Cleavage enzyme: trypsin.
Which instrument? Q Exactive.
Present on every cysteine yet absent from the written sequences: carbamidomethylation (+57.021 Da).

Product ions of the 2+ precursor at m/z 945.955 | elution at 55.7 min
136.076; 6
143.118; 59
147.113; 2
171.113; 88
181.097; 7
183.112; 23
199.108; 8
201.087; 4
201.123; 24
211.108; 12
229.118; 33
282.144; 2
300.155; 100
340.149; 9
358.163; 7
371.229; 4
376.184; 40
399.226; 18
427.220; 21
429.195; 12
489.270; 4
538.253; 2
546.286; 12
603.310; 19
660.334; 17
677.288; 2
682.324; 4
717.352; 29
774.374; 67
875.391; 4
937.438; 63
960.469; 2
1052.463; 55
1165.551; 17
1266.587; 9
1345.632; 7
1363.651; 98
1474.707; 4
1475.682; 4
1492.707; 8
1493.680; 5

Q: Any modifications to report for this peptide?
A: No modifications to list.

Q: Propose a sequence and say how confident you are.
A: AVEVEPTIDYGGGGGIGGDK (confidence 99%)

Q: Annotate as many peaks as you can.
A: y1 (147.113), y4 (376.184), y5 (489.270), y6 (546.286), y7 (603.310), y8 (660.334), y9 (717.352), y10 (774.374), y11 (937.438), y12 (1052.463), y13 (1165.551), y14 (1266.587), y15 (1363.651), y15++ (682.324), y16 (1492.707), b2 (171.113), b3 (300.155), b4 (399.226), b14 (1345.632), y16-NH3 (1475.682), b3-H2O (282.144), a2 (143.118), a4 (371.229), int PT-H2O (181.097), int PT (199.108), int VE-CO (201.123), int VE-H2O (211.108), int VE (229.118), int EVE-H2O (340.149), int EVE (358.163), int VEPT (427.220), Imm-Y (136.076)